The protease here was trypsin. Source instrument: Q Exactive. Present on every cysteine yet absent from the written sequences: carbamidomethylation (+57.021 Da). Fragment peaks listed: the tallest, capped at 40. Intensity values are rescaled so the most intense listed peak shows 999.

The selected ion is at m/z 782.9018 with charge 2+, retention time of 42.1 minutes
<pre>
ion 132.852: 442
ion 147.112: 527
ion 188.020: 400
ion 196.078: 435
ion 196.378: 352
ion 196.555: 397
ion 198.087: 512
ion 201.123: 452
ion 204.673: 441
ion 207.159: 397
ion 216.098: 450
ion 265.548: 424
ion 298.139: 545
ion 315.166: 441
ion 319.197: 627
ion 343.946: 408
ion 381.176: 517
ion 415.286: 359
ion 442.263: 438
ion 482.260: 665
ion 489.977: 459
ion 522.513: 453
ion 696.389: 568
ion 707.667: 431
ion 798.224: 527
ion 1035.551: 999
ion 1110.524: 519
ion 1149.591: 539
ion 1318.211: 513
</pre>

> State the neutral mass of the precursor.
1563.789 Da, obtained as 2 × (m/z − 1.00728).

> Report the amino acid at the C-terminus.
That is lysine (K).

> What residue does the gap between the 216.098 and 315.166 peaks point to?
Gap 99.068: valine (V), residue mass 99.068.

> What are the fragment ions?
147.112 = y1 +K | 319.197 = y3 +AT | 482.260 = y4 +Y | 696.389 = y6 +TL | 1035.551 = y9 +PQN | 1149.591 = y10 +N | 216.098 = b2 +QS | 315.166 = b3 +V | 198.087 = b2-H2O | 298.139 = b3-NH3 | 201.123 = internal VT

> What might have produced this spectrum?
QSVTNPQNTLYATK
Confidence: 99%